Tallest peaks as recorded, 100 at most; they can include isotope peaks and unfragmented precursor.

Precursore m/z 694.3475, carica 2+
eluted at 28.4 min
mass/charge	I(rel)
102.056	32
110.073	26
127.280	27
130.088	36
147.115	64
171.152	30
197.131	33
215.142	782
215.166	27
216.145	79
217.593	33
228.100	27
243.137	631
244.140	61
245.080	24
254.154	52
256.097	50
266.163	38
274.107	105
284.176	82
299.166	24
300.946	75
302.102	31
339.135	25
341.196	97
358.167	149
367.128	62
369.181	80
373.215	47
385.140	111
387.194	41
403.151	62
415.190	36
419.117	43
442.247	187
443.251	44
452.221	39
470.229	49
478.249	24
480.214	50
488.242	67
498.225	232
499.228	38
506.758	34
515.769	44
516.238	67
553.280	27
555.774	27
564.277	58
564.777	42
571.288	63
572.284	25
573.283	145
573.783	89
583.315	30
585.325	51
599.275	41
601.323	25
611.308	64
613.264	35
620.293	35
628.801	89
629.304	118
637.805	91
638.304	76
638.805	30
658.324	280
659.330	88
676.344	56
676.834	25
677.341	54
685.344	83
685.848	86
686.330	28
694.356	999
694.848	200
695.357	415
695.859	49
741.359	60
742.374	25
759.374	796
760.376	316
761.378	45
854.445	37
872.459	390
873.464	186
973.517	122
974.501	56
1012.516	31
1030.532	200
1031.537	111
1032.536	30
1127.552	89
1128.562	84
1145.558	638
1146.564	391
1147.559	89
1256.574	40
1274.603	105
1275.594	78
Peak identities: 759.37 (y(7)), 215.14 (a(2)), 1145.56 (y(11)), 243.14 (b(2)), 1146.56 (y(11) isotope), 872.46 (y(8)), 760.38 (y(7) isotope), 658.32 (y(6)), 498.23 (b(5)-H2O), 1030.53 (y(10)), 442.25 (y(4)), 873.46 (y(8) isotope), 358.17 (b(3)), 573.28 (y(11)^2), 973.52 (y(9)), 629.30 (y(12)-H2O^2 isotope), 1031.54 (y(10) isotope), 1274.60 (y(12)), 274.11 (internal N[Deamidated]GT), 341.20 (y(3)), 637.81 (y(12)^2), 1147.56 (y(11) 2nd isotope), 1127.55 (y(11)-H2O), 628.80 (y(12)-H2O^2), 573.78 (y(11)^2 isotope), 659.33 (y(6) isotope), 685.85 (parent-H2O^2 isotope), 1128.56 (y(11)-H2O isotope), 685.34 (parent-H2O^2), 284.18 (y(2)), 216.15 (a(2) isotope), 638.30 (y(12)^2 isotope), 488.24 (a(5)), 516.24 (b(5)), 147.12 (y(1)), 611.31 (b(6)-H2O), 571.29 (y(5)), 403.15 (internal EN[Deamidated]GT), 244.14 (b(2) isotope), 741.36 (y(7)-H2O), 564.28 (y(11)-H2O^2), 256.10 (internal N[Deamidated]GT-H2O), 373.22 (internal GTIT), 761.38 (y(7) 2nd isotope), 515.77 (y(10)^2), 443.25 (y(4) isotope), 564.78 (y(11)-H2O^2 isotope), 387.19 (a(4)), 499.23 (b(5)-H2O isotope), 266.16 (y(2)-H2O), 854.45 (y(8)-H2O), 130.09 (y(1)-NH3), 415.19 (b(4)), 506.76 (y(10)-H2O^2), 102.06 (imm. E), 1012.52 (y(10)-H2O), 302.10 (internal EN[Deamidated]G), 638.81 (y(12)^2 2nd isotope), 1032.54 (y(10) 2nd isotope), 553.28 (y(5)-H2O), 110.07 (imm. H), 478.25 (y(9)-H2O^2), 245.08 (internal EN[Deamidated])
Top candidate: IEN[Deamidated]GTITSETGHK - 99%
Formula: C57H94N16O24 | Calculated mass: 1386.6627 Da | Backbone bonds with an ion: 12 of 12 | Protein's organism: Brochothrix thermosphacta | Neutral mass: 1386.680 Da | Stretches of unproven order: none

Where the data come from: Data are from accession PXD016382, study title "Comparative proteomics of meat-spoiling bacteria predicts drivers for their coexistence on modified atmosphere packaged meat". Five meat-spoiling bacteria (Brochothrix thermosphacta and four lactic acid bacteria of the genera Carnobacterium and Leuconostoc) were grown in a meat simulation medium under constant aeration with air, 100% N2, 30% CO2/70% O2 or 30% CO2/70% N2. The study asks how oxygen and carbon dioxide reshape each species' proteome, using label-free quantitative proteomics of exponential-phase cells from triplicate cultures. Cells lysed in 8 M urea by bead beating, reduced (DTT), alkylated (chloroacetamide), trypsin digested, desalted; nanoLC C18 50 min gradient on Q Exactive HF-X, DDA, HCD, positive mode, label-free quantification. Sample details: material: bacterial cells; medium: meat simulation medium; time: exponential growth phase. Proteolytic enzyme: trypsin. Acquired on Q Exactive HF-X with HCD.